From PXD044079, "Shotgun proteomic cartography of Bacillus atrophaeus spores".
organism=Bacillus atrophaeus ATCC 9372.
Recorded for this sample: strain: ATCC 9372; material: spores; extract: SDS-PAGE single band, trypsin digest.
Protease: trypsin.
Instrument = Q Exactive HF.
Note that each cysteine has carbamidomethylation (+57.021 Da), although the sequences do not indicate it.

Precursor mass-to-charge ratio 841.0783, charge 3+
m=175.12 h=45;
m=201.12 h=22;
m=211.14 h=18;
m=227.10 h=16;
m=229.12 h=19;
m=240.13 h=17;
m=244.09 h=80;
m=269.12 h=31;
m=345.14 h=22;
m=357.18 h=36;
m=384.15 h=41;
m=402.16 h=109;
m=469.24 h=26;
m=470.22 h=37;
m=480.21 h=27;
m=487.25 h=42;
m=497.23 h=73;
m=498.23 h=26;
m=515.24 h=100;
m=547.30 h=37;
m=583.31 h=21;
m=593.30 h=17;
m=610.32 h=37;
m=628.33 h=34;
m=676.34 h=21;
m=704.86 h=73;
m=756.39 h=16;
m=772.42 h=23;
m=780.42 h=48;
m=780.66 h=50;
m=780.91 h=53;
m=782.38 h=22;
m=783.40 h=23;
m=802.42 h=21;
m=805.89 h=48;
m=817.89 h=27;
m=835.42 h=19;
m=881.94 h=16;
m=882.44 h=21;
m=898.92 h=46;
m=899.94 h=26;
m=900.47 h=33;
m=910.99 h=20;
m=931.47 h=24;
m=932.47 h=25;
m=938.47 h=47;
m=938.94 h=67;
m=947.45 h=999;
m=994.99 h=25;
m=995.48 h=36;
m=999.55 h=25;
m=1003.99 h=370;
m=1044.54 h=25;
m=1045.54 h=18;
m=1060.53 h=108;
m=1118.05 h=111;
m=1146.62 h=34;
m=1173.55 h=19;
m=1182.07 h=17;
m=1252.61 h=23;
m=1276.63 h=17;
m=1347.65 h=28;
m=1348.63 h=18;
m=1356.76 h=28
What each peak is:
* 175.12 = y1
* 201.12 = internal DI-CO
* 211.14 = internal LP
* 229.12 = internal DI
* 244.09 = internal QD
* 269.12 = b3-H2O
* 345.14 = internal TQD
* 357.18 = internal QDI
* 384.15 = b4-H2O
* 402.16 = b4
* 487.25 = a5
* 497.23 = b5-H2O
* 515.24 = b5
* 547.30 = y4
* 610.32 = b6-H2O
* 628.33 = b6
* 676.34 = y5
* 704.86 = y10^2
* 805.89 = y12^2
* 898.92 = y14^2
* 938.47 = y7
* 938.94 = y15-NH3^2
* 947.45 = y15^2
* 994.99 = y16-H2O^2
* 995.48 = y16-NH3^2
* 1003.99 = y16^2
* 1060.53 = y17^2
* 1118.05 = y18^2
* 1173.55 = y19-NH3^2
* 1182.07 = y19^2
* 1252.61 = y9
Call: GTQDILPGESDRWQYVEQIMR (firm, 99%)
Elemental formula: C109H169N31O36S; Theoretical neutral mass: 2520.2067 Da; Precursor mass error: +2.5 ppm; Bond coverage: 13 of 20; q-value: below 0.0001; Species: Bacillus atrophaeus; Observed mass: 2520.213 Da